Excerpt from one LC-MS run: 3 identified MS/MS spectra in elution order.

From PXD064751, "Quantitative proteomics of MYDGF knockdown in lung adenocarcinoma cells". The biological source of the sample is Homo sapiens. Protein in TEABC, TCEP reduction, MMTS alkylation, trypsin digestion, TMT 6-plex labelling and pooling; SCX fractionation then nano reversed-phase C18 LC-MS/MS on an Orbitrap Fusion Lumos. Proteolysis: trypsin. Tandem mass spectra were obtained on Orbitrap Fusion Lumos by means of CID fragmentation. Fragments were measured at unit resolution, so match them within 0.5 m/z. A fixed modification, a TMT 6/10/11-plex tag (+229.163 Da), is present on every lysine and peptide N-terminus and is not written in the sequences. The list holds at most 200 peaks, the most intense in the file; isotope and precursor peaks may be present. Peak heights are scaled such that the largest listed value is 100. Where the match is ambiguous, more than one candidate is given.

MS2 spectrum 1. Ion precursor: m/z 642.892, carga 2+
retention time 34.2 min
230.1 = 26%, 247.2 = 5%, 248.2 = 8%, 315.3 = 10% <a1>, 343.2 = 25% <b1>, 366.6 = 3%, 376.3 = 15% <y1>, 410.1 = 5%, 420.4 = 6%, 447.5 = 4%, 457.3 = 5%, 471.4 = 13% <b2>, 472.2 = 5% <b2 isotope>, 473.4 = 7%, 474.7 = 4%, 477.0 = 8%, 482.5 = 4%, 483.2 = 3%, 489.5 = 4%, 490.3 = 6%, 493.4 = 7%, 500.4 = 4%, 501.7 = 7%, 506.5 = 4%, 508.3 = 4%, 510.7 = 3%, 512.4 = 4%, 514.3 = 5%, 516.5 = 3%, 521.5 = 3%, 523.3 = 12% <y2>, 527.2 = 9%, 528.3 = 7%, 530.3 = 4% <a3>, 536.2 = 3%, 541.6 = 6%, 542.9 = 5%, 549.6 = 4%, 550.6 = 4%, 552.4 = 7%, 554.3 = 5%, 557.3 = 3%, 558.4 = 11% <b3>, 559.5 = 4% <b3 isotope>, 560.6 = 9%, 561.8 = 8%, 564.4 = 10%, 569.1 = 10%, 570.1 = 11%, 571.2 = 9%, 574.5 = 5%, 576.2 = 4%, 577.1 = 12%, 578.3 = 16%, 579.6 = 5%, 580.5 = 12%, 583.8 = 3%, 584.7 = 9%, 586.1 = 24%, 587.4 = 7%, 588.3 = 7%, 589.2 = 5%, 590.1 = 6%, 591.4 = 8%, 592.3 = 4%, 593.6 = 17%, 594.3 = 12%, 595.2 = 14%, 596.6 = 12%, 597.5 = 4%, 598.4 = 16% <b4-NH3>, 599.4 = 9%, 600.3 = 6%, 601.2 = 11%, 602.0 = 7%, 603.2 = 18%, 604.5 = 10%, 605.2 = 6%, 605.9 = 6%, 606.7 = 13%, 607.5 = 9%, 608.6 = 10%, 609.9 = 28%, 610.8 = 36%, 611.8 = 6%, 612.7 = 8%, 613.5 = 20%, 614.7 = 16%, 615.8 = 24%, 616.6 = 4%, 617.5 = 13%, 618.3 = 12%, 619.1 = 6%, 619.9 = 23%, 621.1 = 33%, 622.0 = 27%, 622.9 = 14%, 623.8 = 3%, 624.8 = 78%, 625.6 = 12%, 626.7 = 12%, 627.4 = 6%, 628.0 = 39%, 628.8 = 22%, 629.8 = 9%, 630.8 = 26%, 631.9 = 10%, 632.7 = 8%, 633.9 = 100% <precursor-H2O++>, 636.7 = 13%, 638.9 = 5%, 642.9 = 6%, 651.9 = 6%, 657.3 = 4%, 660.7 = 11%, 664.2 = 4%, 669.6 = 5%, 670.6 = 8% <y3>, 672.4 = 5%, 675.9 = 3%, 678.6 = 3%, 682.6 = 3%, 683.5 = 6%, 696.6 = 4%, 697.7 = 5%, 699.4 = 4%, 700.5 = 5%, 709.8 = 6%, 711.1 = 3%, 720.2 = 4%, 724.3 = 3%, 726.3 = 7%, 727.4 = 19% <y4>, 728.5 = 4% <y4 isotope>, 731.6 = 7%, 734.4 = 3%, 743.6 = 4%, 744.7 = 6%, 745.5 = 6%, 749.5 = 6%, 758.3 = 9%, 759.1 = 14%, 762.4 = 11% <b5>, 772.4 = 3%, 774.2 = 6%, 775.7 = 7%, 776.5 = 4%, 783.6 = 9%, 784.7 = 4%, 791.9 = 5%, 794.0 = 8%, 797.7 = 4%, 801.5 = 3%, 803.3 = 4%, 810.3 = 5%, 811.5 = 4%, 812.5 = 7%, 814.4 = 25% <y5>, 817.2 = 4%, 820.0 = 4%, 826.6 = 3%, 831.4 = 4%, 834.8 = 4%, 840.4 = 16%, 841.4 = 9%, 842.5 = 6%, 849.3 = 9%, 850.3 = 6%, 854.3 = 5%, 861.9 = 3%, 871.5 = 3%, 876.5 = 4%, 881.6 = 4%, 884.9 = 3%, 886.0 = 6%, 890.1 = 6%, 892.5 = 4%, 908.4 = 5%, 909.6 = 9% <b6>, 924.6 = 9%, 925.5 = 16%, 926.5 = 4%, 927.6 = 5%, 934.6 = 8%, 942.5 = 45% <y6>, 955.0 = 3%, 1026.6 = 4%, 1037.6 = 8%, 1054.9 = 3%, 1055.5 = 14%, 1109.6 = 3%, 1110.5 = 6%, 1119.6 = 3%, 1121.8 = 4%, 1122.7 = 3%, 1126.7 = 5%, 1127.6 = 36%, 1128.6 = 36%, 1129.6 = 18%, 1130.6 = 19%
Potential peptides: {"IQSGFFK": "98%"}

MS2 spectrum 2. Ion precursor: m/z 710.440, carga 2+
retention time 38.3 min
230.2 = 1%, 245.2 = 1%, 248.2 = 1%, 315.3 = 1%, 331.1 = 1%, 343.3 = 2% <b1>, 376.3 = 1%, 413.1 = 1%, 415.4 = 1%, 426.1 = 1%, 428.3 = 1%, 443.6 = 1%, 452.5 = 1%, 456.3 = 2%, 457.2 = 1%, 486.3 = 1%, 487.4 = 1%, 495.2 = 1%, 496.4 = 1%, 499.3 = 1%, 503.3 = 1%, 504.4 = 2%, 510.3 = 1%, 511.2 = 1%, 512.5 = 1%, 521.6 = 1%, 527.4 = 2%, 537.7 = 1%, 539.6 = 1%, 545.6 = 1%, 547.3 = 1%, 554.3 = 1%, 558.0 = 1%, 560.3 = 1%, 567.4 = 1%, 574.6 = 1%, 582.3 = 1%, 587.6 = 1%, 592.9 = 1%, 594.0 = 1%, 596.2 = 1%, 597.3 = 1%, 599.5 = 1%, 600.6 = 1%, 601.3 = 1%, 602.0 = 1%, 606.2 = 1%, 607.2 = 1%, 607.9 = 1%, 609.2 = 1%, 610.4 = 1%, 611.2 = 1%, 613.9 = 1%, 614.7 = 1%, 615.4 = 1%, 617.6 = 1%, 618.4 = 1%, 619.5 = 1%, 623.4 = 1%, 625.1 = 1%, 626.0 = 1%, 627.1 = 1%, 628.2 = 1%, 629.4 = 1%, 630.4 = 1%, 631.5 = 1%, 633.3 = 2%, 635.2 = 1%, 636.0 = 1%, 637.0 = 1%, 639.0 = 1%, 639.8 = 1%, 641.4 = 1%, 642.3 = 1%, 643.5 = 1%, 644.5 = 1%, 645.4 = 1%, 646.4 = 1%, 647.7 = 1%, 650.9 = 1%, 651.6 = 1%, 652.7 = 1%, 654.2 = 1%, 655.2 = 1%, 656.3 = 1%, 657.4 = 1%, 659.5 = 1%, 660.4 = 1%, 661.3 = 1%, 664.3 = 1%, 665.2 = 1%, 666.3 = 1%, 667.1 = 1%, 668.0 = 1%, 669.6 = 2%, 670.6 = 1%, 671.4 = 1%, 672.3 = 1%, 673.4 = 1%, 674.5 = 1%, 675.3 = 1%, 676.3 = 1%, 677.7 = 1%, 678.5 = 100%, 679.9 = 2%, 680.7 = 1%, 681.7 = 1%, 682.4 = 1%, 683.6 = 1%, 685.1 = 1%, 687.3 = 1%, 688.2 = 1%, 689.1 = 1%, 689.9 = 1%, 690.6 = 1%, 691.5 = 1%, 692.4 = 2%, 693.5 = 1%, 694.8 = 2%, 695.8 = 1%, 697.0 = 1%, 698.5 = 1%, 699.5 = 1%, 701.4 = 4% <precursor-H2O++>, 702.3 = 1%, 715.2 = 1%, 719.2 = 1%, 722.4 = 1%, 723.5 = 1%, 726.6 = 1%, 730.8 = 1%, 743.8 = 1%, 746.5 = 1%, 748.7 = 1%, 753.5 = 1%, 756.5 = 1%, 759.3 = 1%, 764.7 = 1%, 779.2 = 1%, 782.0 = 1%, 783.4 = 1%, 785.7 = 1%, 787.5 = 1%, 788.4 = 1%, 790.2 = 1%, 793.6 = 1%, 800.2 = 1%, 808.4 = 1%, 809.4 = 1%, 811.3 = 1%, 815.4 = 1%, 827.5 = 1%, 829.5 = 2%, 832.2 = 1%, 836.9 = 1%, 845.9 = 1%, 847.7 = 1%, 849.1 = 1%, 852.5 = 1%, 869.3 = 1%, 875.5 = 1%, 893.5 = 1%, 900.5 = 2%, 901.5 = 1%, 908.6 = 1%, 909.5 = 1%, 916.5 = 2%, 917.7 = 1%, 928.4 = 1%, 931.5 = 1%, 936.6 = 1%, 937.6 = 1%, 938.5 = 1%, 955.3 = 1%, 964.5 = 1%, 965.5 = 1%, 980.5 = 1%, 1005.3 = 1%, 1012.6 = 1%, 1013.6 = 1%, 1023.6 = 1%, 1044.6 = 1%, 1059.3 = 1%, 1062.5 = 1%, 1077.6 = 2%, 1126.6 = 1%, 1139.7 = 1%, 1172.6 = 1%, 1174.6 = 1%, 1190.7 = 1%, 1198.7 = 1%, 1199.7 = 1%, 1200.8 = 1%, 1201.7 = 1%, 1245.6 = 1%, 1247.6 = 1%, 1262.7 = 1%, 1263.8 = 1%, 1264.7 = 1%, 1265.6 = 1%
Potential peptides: {"LLAM(ox)LEQK": "90%"}

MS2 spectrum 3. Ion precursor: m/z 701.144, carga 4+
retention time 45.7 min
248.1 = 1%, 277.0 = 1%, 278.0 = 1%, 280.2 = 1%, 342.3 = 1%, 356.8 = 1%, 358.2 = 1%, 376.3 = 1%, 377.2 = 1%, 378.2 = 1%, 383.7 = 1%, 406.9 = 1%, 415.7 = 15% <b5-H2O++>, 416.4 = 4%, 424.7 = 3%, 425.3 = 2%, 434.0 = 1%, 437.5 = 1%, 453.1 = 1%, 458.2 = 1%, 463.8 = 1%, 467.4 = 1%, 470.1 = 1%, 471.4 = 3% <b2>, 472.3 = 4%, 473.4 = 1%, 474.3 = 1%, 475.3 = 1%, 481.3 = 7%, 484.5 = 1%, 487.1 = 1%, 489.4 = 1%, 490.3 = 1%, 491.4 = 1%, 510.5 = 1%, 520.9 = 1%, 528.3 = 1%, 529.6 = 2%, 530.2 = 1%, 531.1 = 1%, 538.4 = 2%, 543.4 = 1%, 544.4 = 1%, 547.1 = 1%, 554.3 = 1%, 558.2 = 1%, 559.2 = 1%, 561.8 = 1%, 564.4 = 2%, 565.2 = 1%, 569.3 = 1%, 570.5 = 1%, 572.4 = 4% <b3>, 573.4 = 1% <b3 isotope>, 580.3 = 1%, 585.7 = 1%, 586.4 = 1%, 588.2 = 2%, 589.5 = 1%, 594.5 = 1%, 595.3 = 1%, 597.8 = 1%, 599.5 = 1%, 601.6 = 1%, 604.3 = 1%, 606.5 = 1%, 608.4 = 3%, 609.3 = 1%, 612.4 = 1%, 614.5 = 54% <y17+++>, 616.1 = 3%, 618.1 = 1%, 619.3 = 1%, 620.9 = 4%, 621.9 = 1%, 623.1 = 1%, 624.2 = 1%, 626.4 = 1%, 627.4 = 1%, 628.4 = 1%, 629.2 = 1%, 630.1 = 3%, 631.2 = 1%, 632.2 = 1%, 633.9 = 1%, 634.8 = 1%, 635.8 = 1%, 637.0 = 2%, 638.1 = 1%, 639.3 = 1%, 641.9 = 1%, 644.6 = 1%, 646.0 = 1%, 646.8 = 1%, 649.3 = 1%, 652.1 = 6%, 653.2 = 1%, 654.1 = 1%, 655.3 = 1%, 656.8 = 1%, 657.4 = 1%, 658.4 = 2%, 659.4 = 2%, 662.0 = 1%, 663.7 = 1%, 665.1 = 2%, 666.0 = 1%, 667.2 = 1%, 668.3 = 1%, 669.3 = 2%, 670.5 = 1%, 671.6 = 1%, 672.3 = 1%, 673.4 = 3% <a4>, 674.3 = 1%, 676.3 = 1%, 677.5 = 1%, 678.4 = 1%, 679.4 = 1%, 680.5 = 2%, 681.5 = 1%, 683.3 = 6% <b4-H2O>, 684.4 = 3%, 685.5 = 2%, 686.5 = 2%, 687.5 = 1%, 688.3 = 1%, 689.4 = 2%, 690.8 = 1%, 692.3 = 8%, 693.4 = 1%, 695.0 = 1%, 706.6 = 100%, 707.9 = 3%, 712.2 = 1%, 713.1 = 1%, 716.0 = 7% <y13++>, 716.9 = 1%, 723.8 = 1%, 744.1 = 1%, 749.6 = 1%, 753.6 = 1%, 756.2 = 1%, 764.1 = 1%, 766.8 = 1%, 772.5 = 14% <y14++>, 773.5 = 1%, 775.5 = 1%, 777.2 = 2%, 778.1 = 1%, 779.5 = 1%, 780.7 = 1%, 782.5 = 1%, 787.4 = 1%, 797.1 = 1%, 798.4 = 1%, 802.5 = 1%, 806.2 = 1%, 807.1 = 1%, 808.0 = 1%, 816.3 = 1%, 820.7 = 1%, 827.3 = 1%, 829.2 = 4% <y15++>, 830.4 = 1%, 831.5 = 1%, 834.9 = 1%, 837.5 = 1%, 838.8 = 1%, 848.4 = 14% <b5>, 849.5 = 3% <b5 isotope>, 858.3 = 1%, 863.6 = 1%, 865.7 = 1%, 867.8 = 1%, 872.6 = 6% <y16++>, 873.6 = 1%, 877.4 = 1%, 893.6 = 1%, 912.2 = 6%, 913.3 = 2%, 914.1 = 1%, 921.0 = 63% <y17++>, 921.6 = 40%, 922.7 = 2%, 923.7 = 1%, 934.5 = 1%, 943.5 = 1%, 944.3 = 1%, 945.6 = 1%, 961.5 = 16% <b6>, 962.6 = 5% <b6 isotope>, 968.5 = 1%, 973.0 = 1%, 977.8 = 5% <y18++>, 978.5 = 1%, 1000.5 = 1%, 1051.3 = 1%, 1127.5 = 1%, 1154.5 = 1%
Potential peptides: {"QLTEM(ox)LPSILNQLGADSLTSLRR": "99%"}